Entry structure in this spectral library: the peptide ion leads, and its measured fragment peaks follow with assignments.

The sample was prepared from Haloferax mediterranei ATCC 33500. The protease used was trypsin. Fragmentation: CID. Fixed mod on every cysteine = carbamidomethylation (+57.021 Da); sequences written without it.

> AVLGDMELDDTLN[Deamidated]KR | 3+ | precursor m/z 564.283
55.053=45,
70.065=45,
72.080=215 = immonium V,
74.058=29 = immonium T,
86.096=385 = immonium L/I,
88.040=40 = immonium D,
102.054=42 = immonium E,
104.053=77 = immonium M,
130.096=28,
143.117=999 = a2,
147.076=23,
171.111=519 = b2,
175.119=124 = y1,
184.989=30,
191.120=25,
225.093=27,
227.066=26,
239.174=51,
279.634=25,
286.145=47,
302.148=28,
303.211=154 = y2,
304.094=45 = int. GDM,
338.176=25,
341.078=73,
342.227=24,
376.117=39 = int. DME,
405.135=33,
415.671=53,
416.716=48,
418.248=53 = y3,
433.145=44,
434.018=43,
449.220=26,
470.214=26,
488.259=30 = y8(2+),
507.577=41 = y13(3+),
508.246=23,
510.242=30,
518.219=52,
532.734=38,
543.935=31,
544.259=25 = y9-NH3(2+),
554.766=38,
618.812=32,
633.371=53,
659.257=40,
668.083=28,
675.815=66 = y11(2+),
681.709=24,
704.325=228 = y12(2+),
704.825=495,
735.368=39,
747.397=47 = y6,
748.296=39,
760.367=104,
760.864=434 = y13(2+),
761.364=472 = y13(2+) isotope,
778.907=24,
801.379=24,
862.423=49 = y7,
975.509=43 = y8,
1104.541=40 = y9,
1105.582=25
Confidence: very high, 99%

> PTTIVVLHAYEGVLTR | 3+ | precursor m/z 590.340
70.066=999 = immonium P,
70.216=83,
72.081=234 = immonium V,
74.062=93,
83.062=131,
86.097=259 = immonium L/I,
102.056=195,
103.055=83,
110.073=155 = immonium H,
111.074=82,
130.049=91,
171.116=89,
175.073=127,
175.116=196 = y1,
181.095=103 = b2-H2O,
199.110=329 = b2,
200.106=126,
225.194=194,
253.187=140,
260.087=81,
276.163=145 = y2,
286.098=154,
286.140=83,
293.110=84 = int. YE,
298.123=78,
301.156=101,
314.213=219,
370.135=137,
392.179=147,
414.285=81,
431.259=97 = b8(2+),
463.743=91,
464.249=133,
466.775=84 = b9(2+),
468.233=85,
501.205=78 = int. HAYE,
512.300=97 = b5,
513.966=108,
518.302=109,
523.266=164 = y9(2+),
524.308=87,
530.807=83,
538.309=92,
551.251=101,
557.250=145,
572.318=79,
579.807=124 = y10(2+),
580.002=142,
581.207=105,
584.295=126,
607.373=86,
678.874=122 = y12(2+),
679.387=132,
695.842=115,
729.433=155,
735.426=242 = y13(2+),
774.808=111,
786.442=258,
806.435=85,
836.459=186 = y15(2+),
837.440=247 = y7,
841.966=96,
860.370=91,
875.433=125
Confidence: very high, 99%

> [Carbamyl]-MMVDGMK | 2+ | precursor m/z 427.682
55.053=84,
56.048=999,
68.049=110,
72.081=362 = immonium V,
74.061=62,
85.063=50,
102.036=77,
110.070=153,
129.102=451 = y1-H2O,
130.085=316 = y1-NH3,
136.076=106,
140.064=66,
147.058=133 = a1,
147.111=541 = y1,
158.100=56,
161.074=63,
184.013=66,
200.034=62,
210.024=110,
211.223=48,
213.069=150,
219.064=52,
230.095=820,
272.123=141 = int. VDG,
278.100=693 = a2,
299.195=79,
300.121=49,
304.095=46 = int. DGM,
306.094=116 = b2,
309.193=68,
314.805=58,
327.160=82,
335.173=380 = y3,
336.034=109,
340.805=61,
366.106=53,
367.989=67,
382.060=72,
382.176=69,
393.059=67,
403.164=126 = int. MVDG,
405.160=58 = b3,
414.159=62,
414.804=81,
418.684=110 = parent-H2O(2+),
429.308=43,
437.176=125,
443.174=99,
448.198=94,
450.195=564 = y4,
458.205=90,
488.275=49,
490.775=107,
515.284=85,
520.191=80 = b4,
541.252=52,
549.268=693 = y5,
570.230=63,
577.212=61 = b5,
632.254=56,
654.397=48,
680.307=515 = y6,
719.751=46,
1021.559=82
Confidence: high, 85%